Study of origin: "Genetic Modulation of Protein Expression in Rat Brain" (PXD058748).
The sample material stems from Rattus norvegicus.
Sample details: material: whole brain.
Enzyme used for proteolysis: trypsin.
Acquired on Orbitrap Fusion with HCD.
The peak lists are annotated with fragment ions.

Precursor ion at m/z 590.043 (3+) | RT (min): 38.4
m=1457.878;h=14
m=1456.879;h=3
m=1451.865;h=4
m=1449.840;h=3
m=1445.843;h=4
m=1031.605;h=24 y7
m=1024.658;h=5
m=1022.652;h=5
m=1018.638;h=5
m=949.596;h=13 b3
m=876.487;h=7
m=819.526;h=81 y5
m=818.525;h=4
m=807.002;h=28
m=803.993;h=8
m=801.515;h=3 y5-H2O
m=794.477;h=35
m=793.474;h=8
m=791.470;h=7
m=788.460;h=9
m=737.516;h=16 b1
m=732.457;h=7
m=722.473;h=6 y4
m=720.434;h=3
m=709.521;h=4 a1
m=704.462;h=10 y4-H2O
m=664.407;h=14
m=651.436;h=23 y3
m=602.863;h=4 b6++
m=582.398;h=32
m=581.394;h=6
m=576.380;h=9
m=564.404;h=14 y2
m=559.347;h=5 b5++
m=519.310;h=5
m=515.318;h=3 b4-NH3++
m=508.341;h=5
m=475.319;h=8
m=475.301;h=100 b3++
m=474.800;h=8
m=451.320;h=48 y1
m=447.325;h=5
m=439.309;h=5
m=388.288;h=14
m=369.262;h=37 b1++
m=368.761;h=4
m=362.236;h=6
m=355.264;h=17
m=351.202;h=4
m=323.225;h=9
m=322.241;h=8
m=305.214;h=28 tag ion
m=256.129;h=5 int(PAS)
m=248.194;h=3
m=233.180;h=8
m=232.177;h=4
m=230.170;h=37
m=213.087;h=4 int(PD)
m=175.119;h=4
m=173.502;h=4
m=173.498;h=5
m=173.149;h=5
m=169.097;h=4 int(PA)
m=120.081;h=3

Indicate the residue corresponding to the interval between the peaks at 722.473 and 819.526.
The residue matching the gap of 97.053 is proline (P), residue mass 97.053.

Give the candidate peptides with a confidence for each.
1. [TMTpro]-K[TMTpro]PDPASLK[TMTpro] | firm

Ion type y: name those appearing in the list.
y1, y2, y3, y4, y5 and y7.